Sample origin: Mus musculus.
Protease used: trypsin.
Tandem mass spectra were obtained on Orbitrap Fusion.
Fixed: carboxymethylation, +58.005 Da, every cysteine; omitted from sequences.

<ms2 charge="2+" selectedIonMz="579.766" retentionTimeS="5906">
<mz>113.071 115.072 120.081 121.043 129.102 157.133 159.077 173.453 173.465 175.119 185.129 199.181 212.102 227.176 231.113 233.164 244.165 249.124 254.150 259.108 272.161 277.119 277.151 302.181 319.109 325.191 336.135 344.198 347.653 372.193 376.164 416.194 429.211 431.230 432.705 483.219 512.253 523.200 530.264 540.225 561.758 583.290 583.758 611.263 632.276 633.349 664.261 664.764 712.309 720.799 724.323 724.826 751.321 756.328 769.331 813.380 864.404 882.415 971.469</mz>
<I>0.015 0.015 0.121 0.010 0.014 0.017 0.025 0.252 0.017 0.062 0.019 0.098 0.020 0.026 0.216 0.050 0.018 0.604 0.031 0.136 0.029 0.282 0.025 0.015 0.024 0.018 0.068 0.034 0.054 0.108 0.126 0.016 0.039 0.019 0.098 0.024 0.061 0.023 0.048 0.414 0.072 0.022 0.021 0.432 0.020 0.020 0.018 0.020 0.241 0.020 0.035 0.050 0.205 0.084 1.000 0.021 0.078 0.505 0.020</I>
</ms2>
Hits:
  EFLGTAGFCR | 0.99
Mods: only the fixed ones | Elemental formula: C51H75N13O16S | Intensity explained: 77% | Bond coverage: 7 of 9 | Residues whose order the peaks leave open: E1-F2, G7-F8
Peak labels: 120.081 (imm. F), 159.077 (internal GT), 175.119 (y1), 249.124 (a2), 254.150 (internal LGT-H2O), 259.108 (b2-H2O), 272.161 (internal LGT), 277.119 (b2), 319.109 (y2-NH3), 336.135 (y2), 347.653 (y6-H2O++), 372.193 (b3-H2O), 376.164 (y7-H2O++), 429.211 (b4-H2O), 432.705 (y8-H2O++), 523.200 (y4-NH3), 530.264 (b5-H2O), 540.225 (y4), 611.263 (y5), 712.309 (y6), 751.321 (y7-H2O), 769.331 (y7), 864.404 (y8-H2O), 882.415 (y8)